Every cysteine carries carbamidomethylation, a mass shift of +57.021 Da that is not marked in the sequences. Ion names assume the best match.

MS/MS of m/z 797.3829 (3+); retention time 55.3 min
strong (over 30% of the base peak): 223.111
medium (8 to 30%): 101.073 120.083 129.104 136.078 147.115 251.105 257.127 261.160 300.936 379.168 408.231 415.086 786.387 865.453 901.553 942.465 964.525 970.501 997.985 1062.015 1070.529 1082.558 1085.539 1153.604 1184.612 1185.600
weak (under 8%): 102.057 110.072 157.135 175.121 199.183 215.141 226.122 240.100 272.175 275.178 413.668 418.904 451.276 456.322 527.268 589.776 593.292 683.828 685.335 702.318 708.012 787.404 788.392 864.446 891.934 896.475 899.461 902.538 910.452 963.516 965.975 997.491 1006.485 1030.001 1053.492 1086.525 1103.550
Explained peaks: imm. Q (101.073), imm. H (110.072), imm. F (120.083), y1-H2O (129.104), imm. Y (136.078), y1 (147.115), internal-LT (215.141), a2 (223.111), b2 (251.105), internal-QQ (257.127), y2 (261.160), b3 (379.168), y3 (408.231), y5 (685.335), b12-NH3++ (702.318), y6 (786.387), y15++ (891.934), y7 (899.461), y16++ (942.465), y8 (970.501), y17-H2O++ (997.491), y17-NH3++ (997.985), y17++ (1006.485), y18-NH3++ (1062.015), y18++ (1070.529), y9 (1085.539), y10 (1184.612)
First choice: SYQQTM[+15.9949]SNHIVDALTNYFNK
ID confidence: 0.99
Next best: none
Intensity explained: 62%
Backbone bonds with an ion: 13 of 19
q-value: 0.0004
Protein's organism: Carnobacterium maltaromaticum
Observed mass: 2389.127 Da

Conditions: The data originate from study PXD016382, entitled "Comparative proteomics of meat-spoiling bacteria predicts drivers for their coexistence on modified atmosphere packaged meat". The sample: material: bacterial cells; medium: meat simulation medium; time: exponential growth phase. Enzyme used for proteolysis: trypsin. Data were collected with HCD fragmentation on Q Exactive HF-X.